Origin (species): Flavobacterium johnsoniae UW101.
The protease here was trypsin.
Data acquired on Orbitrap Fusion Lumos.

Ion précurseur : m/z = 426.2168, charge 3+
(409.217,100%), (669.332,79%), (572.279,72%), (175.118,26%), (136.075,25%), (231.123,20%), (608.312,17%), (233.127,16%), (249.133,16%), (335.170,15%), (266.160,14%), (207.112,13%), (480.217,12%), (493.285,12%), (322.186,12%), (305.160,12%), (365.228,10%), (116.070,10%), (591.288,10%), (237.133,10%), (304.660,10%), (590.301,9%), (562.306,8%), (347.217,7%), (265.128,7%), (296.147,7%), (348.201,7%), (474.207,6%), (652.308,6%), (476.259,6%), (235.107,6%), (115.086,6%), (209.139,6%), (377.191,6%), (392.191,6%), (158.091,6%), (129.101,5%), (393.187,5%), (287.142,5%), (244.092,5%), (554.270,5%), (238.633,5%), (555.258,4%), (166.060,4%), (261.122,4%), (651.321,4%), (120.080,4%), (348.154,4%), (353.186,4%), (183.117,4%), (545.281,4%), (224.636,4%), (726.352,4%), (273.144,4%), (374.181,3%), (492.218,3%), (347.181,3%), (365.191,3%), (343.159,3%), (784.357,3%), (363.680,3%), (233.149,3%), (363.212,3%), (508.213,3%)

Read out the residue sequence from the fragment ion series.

The precursor appears at m/z 426.2168 with charge 3+; its neutral mass is 1275.629 Da.

y-ion ladder, read starting at the C-terminus, from H2O plus a proton (19.018):
y1 175.118: +156.100 = R
y2 322.186: +147.068 = F
y3 409.217: +87.031 = S
y4 572.279: +163.062 = Y
y5 669.332: +97.053 = P
y6 784.357: +115.025 = D
From the last y ion up to MH+: 492.28 = a gap of unknown composition

b ladder (N-terminus first), start = proton (1.007):
b2 266.160: +265.153 = a mass that would fit H + K
b3 365.228: +99.068 = V
b4 493.285: +128.057 = Q
b5 608.312: +115.027 = D

Combined: <265.153>VQDPYSFR. These steps give only the mass of each gap.

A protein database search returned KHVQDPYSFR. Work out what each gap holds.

KH weighs 265.154, for the gap of 265.153.
Whole peptide: calculated 1275.636 Da, measured 1275.629.

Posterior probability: 99%
Ions assigned: 120.080 = Imm-F | 136.075 = Imm-Y | 158.091 = y1-NH3 | 175.118 = y1 | 183.117 = b3(2+) | 207.112 = int. SF-CO | 209.139 = int. HV-CO | 233.127 = int. PY-CO | 235.107 = int. SF | 237.133 = int. HV | 238.633 = b4-NH3(2+) | 244.092 = int. QD | 249.133 = b2-NH3 | 261.122 = int. PY | 266.160 = b2 | 296.147 = b5-NH3(2+) | 304.660 = b5(2+) | 305.160 = y2-NH3 | 322.186 = y2 | 335.170 = y5(2+) | 343.159 = int. VQD | 347.217 = b3-H2O | 348.154 = int. PYS | 348.201 = b3-NH3 | 353.186 = b6(2+) | 365.191 = int. HVQ | 365.228 = b3 | 392.191 = y3-NH3 | 409.217 = y3 | 476.259 = b4-NH3 | 480.217 = int. HVQD | 493.285 = b4 | 554.270 = y4-H2O | 555.258 = y4-NH3 | 572.279 = y4 | 590.301 = b5-H2O | 591.288 = b5-NH3 | 608.312 = b5 | 651.321 = y5-H2O | 652.308 = y5-NH3 | 669.332 = y5 | 784.357 = y6